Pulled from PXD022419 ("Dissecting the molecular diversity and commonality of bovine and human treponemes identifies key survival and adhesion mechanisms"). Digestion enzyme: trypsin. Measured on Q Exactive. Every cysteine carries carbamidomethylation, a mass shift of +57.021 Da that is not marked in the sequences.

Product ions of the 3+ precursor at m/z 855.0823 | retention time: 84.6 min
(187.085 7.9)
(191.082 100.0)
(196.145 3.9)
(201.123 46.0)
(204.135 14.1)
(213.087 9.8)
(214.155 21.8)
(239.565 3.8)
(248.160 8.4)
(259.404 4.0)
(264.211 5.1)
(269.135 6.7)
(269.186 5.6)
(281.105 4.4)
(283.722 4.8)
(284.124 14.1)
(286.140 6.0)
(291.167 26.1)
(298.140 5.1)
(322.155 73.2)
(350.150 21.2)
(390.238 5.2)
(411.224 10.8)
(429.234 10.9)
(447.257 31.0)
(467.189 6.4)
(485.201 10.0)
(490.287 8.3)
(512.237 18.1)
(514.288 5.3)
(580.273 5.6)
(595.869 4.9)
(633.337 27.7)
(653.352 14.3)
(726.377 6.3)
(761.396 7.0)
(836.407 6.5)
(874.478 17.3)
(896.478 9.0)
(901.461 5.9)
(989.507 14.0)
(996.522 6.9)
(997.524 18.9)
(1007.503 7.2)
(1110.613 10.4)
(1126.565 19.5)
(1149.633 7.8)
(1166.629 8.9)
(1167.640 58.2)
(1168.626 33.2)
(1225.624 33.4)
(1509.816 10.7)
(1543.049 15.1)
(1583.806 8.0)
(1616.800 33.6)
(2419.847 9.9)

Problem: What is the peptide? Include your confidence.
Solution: YWGGSPDAIDYIVHDLQWGVSGK (prob. 0.99)

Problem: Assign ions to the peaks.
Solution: 322.16: a2, 1616.80: y14, 1225.62: y11, 447.26: y5, 633.34: y6, 291.17: y3, 350.15: b2, 1126.57: y10, 512.24: int(PDAID), 874.48: y8, 204.14: y2, 284.12: int(PDA), 989.51: y9, 429.23: y8-NH3²⁺, 761.40: y7, 390.24: y4
Likely interfering peptide: SILDLGLTLEYLETK (2+), giving 201.12: b2, 248.16: y2, 490.29: y4, 653.35: y5, 996.52: y8, 1166.63: y10